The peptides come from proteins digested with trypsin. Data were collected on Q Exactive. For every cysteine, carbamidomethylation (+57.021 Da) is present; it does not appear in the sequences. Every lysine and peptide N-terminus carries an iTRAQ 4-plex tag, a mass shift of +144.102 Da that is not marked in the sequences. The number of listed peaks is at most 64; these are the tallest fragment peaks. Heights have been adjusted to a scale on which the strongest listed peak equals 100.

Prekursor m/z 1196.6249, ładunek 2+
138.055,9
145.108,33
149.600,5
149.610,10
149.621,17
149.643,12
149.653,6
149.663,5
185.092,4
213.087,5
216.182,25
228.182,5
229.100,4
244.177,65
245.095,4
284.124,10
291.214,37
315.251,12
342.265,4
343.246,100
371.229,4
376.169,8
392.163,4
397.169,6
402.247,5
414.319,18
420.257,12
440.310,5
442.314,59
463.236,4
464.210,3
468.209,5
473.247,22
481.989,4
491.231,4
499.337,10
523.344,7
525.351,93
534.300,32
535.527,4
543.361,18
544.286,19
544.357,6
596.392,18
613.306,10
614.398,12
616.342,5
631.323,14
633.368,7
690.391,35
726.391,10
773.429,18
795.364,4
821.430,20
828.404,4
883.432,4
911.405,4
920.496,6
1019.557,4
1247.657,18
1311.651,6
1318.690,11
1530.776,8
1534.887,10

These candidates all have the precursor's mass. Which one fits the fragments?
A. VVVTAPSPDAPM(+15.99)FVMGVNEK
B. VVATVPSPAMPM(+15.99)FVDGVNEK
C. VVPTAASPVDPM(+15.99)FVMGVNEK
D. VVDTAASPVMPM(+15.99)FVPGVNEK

A, that is, VVVTAPSPDAPM(+15.99)FVMGVNEK.

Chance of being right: 0.99
Identified fragments:
m/z 145.11: tag ion
m/z 185.09: internal PS
m/z 213.09: internal PD
m/z 216.18: a(1)
m/z 244.18: b(1)
m/z 245.10: internal PM(+15.99)
m/z 284.12: internal PDA
m/z 291.21: y(1)
m/z 315.25: a(2)
m/z 343.25: b(2)
m/z 371.23: internal VVTA
m/z 392.16: internal PM(+15.99)F
m/z 397.17: internal PSPD
m/z 402.25: y(2)-18
m/z 414.32: a(3)
m/z 420.26: y(2)
m/z 442.31: b(3)
m/z 468.21: internal PSPDA
m/z 491.23: internal PM(+15.99)FV
m/z 525.35: b(4)-18
m/z 534.30: y(3)
m/z 543.36: b(4)
m/z 596.39: b(5)-18
m/z 614.40: b(5)
m/z 616.34: y(4)-17
m/z 633.37: y(4)
m/z 690.39: y(5)
m/z 821.43: y(6)
m/z 920.50: y(7)
m/z 1247.66: y(10)-64
m/z 1311.65: y(10)
m/z 1318.69: y(11)-64
m/z 1530.78: y(13)-64